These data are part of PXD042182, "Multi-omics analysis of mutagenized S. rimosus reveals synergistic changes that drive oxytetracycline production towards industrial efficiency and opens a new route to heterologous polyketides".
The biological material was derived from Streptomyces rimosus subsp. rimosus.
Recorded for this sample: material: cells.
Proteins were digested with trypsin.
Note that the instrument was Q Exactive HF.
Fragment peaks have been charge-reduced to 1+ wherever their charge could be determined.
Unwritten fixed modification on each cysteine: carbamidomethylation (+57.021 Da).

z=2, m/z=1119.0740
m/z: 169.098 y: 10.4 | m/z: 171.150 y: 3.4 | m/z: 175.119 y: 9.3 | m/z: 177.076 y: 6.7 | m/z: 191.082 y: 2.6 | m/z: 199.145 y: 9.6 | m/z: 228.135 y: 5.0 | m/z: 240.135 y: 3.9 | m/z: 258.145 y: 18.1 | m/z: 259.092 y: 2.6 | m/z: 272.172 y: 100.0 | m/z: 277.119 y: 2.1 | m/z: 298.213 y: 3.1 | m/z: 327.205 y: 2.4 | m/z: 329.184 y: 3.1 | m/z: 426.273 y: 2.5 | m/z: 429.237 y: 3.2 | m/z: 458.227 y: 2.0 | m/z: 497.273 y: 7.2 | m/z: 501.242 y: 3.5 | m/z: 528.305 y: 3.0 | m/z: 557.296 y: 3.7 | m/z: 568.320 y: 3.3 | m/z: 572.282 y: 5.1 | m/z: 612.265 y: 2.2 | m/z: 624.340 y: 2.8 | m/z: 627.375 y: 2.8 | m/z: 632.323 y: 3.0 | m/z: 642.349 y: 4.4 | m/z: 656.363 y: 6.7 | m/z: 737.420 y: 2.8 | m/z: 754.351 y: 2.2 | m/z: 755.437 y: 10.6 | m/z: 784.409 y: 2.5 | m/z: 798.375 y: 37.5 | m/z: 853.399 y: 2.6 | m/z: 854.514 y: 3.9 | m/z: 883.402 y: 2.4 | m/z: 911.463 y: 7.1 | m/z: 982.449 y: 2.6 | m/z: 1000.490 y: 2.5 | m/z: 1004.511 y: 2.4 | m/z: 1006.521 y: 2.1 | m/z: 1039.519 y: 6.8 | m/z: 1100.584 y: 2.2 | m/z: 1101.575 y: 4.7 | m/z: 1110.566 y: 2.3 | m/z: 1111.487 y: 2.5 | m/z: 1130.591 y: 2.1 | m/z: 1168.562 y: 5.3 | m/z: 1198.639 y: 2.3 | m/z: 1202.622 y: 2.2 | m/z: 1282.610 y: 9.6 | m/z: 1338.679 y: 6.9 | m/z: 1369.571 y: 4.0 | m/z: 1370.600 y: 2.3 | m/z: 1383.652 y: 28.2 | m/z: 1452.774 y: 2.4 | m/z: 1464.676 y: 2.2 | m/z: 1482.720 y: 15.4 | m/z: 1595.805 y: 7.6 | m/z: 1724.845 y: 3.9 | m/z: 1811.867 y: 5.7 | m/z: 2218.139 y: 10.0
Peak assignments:
  175.119 y1 +R
  272.172 y2 +P
  501.242 y5 +GGD
  572.282 y6 +A
  798.375 y8 +PE
  911.463 y9 +L
  1039.519 y10 +Q
  1168.562 y11 +E
  1282.610 y12 +N
  1383.652 y13 +T
  1482.720 y14 +V
  1595.805 y15 +L
  1724.845 y16 +E
  1811.867 y17 +S
  199.145 b2 +VV
  298.213 b3 +V
  426.273 b4 +Q
  642.349 b6 +SE
  755.437 b7 +L
  1198.639 b11
  624.340 b6-H2O
  737.420 b7-H2O
  171.150 a2
  1110.566 precursor-NH3 2+
  228.135 internal VQ
  327.205 internal VVQ
  429.237 internal SELV
  458.227 internal QSEL
Peptide candidates:
  VVVQSELVTNEQLPEAGGDPR (prob. 99%)
Modifications: none
Chemical formula: C95H157N27O35
Explained intensity: 67%
Cleavages seen: 16 of 20
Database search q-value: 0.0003
Organism: Streptomyces rimosus